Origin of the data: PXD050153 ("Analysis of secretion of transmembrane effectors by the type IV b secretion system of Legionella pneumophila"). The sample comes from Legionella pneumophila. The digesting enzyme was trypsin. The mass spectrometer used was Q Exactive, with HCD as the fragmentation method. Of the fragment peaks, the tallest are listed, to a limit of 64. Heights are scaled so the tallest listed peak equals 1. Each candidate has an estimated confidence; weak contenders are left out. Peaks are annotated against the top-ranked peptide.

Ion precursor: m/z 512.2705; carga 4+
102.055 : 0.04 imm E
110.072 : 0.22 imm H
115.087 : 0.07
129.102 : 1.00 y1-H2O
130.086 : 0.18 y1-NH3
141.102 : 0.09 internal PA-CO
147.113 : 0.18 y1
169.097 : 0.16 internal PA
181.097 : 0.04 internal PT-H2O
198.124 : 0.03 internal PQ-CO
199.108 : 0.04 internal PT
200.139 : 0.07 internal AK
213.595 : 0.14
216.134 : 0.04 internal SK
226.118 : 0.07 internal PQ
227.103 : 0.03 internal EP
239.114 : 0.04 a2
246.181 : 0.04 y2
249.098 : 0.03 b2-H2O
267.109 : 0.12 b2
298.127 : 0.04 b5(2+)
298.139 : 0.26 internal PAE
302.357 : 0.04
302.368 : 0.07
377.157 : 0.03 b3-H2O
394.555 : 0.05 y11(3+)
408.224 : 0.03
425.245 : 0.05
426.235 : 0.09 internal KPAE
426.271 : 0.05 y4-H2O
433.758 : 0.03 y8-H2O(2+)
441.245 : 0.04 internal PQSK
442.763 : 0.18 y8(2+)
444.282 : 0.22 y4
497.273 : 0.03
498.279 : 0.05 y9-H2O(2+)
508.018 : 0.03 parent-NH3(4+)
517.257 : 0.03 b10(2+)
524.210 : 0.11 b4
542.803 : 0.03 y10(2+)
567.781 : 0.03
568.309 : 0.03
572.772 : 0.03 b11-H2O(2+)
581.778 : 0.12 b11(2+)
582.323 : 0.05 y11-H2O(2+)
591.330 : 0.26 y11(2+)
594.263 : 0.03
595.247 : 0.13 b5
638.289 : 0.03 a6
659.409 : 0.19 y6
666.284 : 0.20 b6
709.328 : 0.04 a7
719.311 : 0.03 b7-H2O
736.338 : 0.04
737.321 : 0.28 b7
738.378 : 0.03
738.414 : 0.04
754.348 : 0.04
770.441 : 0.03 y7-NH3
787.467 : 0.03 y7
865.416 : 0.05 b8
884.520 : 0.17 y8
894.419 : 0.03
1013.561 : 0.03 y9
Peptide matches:
  HEQQ[+0.9840]AAAKPAEPQSKPTVK (probable)
  HEQ[+0.9840]QAAAKPAEPQSKPTVK (outside chance)
The site of the modification is ambiguous.
Formula: C88H144N26O30
Calculated monoisotopic mass: 2045.0542 Da
Error: -0.6 ppm
Share of listed intensity explained: 89%
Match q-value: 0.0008
Protein's organism: Legionella pneumophila